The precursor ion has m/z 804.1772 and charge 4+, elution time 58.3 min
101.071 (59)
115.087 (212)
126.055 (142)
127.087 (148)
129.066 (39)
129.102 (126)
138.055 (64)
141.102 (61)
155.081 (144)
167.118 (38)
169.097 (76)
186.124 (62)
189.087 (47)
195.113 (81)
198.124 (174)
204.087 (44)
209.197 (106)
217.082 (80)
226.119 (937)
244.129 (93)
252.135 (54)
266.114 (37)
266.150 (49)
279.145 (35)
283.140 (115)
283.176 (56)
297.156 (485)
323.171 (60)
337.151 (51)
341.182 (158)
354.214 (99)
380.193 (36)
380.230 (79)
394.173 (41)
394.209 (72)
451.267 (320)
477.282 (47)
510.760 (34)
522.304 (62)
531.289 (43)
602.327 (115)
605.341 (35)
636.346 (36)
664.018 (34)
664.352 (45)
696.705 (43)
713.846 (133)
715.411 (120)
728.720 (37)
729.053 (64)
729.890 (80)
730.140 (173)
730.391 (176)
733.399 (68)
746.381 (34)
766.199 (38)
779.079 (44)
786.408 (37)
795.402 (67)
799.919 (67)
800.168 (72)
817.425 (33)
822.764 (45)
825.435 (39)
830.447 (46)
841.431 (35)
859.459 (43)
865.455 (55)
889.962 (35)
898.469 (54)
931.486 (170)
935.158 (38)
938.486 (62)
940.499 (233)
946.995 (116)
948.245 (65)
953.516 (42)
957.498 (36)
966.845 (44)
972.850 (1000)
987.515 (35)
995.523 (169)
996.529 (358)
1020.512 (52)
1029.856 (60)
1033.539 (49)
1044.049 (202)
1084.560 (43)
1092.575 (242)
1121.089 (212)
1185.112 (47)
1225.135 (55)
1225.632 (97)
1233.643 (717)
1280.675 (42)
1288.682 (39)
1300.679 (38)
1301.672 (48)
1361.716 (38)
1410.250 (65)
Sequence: PQAPPAGKPQGPPPPPQGGRPPRPAQGQQPPQ with an M+1 precursor
Confidence: 0.90
Mods: none
Calculated monoisotopic mass: 3211.6751 Da
Explained intensity: 72%
Backbone bonds with an ion: 16 of 31
Organism: Homo sapiens
Observed mass: 3212.680 Da (M+1 peak)
Residues the ladder does not order: P1-Q2, A6-G7, P16-R20, P21-Q29, P31-Q32
What each peak is: 972.850 (y29+++); 226.119 (b2); 1233.643 (y24++); 297.156 (b3); 996.529 (y30+++); 451.267 (internal-PPAGK); 1092.575 (y21++); 940.499 (y28+++); 1121.089 (y22++); 1044.049 (y20++); 730.391 (b8-NH3); 198.124 (a2); 730.140 (y29++++ 13C); 995.523 (y19++); 341.182 (y3); 127.087 (internal-GP-CO); 155.081 (internal-GP); 946.995 (y18++); 283.140 (internal-PQG); 354.214 (internal-KPQ); 1225.632 (y24-NH3++ 13C); 244.129 (y2); 195.113 (internal-PP); 729.890 (y29++++); 169.097 (internal-AP); 394.209 (b4); 1410.250 (y28++); 729.053 (y21+++ 13C); 186.124 (internal-GK); 938.486 (y18-NH3++); 141.102 (internal-AP-CO); 323.171 (y3-H2O); 101.071 (imm. Q); 283.176 (internal-GKP); 865.455 (y25+++); 1225.135 (y24-NH3++); 898.469 (y17++); 252.135 (internal-GPP); 266.150 (internal-APP); 1301.672 (y12 13C); 1185.112 (y23++); 822.764 (y24+++); 664.352 (y19+++ 13C); 129.066 (y1-H2O); 167.118 (internal-PP-CO); 1361.716 (y27++); 1300.679 (y12); 728.720 (y21+++); 380.193 (internal-PQGP); 279.145 (b3-H2O); 889.962 (y17-NH3++); 664.018 (y19+++)

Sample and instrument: Organism: Homo sapiens. Conditions of this sample: material: stimulated saliva; extract: LysC and trypsin digest; method: nano-LC C18 reversed phase, Q Exactive HF, top12 DDA HCD. Dissociation method: HCD.